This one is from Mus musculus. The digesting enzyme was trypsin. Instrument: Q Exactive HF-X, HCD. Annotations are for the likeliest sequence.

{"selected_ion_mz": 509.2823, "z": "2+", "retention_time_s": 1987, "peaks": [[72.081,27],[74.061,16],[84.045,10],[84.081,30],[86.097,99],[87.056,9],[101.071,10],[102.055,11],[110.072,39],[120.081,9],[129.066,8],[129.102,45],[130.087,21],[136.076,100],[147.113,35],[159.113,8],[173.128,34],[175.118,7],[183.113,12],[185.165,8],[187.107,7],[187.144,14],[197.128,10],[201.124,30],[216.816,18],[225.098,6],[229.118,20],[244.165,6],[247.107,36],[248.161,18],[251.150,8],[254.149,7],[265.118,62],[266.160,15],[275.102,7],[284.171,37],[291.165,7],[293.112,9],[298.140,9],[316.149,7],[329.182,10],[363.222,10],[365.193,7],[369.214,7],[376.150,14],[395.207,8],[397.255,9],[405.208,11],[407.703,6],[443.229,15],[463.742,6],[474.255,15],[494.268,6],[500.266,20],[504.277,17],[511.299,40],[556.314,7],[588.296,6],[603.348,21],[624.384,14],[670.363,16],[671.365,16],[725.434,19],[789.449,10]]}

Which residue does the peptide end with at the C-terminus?
Lysine [K].

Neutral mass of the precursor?
Take the m/z, subtract 1.00728, multiply what remains by 2, and you get 1016.550 Da.

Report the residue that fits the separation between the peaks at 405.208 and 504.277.
They sit 99.069 apart, and that matches valine (V) (residue mass 99.068).

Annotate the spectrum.
72.081 = immonium V, 84.081 = immonium K-NH3, 86.097 = immonium L/I, 87.056 = immonium N, 129.102 = y1-H2O, 130.087 = y1-NH3, 147.113 = y1, 187.107 = y2-NH3, 201.124 = a2, 229.118 = b2, 291.165 = y3, 298.140 = b3-H2O, 316.149 = b3, 405.208 = y4, 504.277 = y5, 603.348 = y6, 789.449 = y8

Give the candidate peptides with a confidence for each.
LDSVVVNSGK (very strong, 99%)

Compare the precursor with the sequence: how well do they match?
Error -0.2 ppm vs. calculated m/z 509.2824.

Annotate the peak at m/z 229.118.
That's b2 at m/z 229.118, in other words the first 2 residues (LD), charge 1+.

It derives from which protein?
Nuclear receptor coactivator 6 (Ncoa6, Q9JL19), residues 1309 to 1318; it is shared, with other genes numbering 1.

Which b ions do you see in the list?
b2 and b3.